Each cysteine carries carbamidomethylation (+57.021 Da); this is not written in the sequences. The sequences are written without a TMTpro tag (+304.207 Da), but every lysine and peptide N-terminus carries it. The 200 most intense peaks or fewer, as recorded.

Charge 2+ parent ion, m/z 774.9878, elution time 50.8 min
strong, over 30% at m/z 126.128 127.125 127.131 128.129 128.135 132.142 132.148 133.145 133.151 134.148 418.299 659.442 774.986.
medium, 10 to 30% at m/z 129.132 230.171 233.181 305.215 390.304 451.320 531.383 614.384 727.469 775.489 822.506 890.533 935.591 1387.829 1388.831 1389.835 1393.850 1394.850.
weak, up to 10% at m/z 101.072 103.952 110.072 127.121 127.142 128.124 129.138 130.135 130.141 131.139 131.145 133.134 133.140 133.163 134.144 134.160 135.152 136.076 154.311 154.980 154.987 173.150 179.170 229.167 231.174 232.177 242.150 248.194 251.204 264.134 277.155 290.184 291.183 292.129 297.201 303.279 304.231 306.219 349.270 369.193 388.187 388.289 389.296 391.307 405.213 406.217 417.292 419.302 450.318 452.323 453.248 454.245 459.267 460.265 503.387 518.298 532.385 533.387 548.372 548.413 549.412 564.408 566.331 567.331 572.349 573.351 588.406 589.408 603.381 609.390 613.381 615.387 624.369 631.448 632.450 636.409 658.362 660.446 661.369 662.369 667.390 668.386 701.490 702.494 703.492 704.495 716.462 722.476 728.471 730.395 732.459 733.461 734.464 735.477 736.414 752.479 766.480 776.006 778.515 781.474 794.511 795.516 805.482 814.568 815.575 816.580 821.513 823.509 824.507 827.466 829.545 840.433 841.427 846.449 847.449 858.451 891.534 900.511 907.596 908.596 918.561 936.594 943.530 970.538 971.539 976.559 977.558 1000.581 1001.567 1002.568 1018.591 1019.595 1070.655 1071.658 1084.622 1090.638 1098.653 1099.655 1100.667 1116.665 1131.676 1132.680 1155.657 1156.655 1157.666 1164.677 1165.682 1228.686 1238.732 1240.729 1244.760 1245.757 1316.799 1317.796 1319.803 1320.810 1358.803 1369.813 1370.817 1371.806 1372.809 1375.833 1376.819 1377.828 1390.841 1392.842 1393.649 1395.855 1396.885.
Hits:
1) LLQYLYK (prob. 99%)
Precursor error: +2.5 ppm
Matched intensity: 85%
Backbone bonds with an ion: 6 of 6
Protein: Heat shock 70 kDa protein 13 (HSPA13, P48723)
Residues: 263-269
Taxon: Homo sapiens
Assignments: 451.320 [y1]; 614.384 [y2]; 727.469 [y3]; 890.533 [y4]; 1018.591 [y5]; 1131.676 [y6]; 418.299 [b1]; 531.383 [b2]; 659.442 [b3]; 822.506 [b4]; 935.591 [b5]; 1098.653 [b6]; 1001.567 [y5-NH3]; 805.482 [b4-NH3]; 918.561 [b5-NH3]; 390.304 [a1]; 503.387 [a2]; 631.448 [a3]; 794.511 [a4]; 907.596 [a5]; 1070.655 [a6]; 766.480 [precursor-NH3++]; 774.986 [precursor++]; 242.150 [int(LQ)]; 264.134 [int(QY-CO)]; 277.155 [int(YL)]; 292.129 [int(QY)]; 405.213 [int(LQY)]; 518.298 [int(LQYL)]; 101.072 [immonium Q]; 136.076 [immonium Y]; 305.215 [intact tag]; 126.128 [reporter]; 127.121 [reporter]; 127.125 [reporter]; 127.131 [reporter]; 128.124 [reporter]; 128.129 [reporter]; 128.135 [reporter]; 129.132 [reporter]; 129.138 [reporter]; 130.135 [reporter]; 130.141 [reporter]; 131.139 [reporter]; 131.145 [reporter]; 132.142 [reporter]; 132.148 [reporter]; 133.140 [reporter]; 133.145 [reporter]; 133.151 [reporter]; 134.144 [reporter]; 134.148 [reporter]; 134.160 [reporter]; 135.152 [reporter]; 306.219 [intact tag isotope]; 391.307 [a1 isotope]; 406.217 [int(LQY) isotope]; 419.302 [b1 isotope]; 452.323 [y1 isotope]; 532.385 [b2 isotope]; 533.387 [b2 2nd isotope]; 615.387 [y2 isotope]; 632.450 [a3 isotope]; 660.446 [b3 isotope]; 728.471 [y3 isotope]; 775.489 [precursor++ isotope]; 795.516 [a4 isotope]; 823.509 [b4 isotope]; 824.507 [b4 2nd isotope]; 891.534 [y4 isotope]; 908.596 [a5 isotope]; 936.594 [b5 isotope]; 1002.568 [y5-NH3 isotope]; 1019.595 [y5 isotope]; 1071.658 [a6 isotope]; 1099.655 [b6 isotope]; 1100.667 [b6 2nd isotope]; 1132.680 [y6 isotope]
Probable second peptide in the scan: ILGILPPSK, charge 2, m/z 773.52; its peaks: 588.406 [b3]; 701.490 [b4]; 732.459 [y4]; 814.568 [b5]

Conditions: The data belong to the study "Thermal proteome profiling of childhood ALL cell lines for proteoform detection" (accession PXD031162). The sample comes from Homo sapiens. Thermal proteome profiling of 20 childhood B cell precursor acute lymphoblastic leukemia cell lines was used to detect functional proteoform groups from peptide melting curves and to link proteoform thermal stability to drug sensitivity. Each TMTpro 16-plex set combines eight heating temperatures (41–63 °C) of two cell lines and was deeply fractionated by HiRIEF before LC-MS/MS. Sample conditions: material: cells; health: childhood B cell precursor acute lymphoblastic leukemia; extract: soluble protein after heat treatment; fraction: 56. Digestion protease: trypsin. Fragmentation by HCD; spectra measured on Q Exactive HF.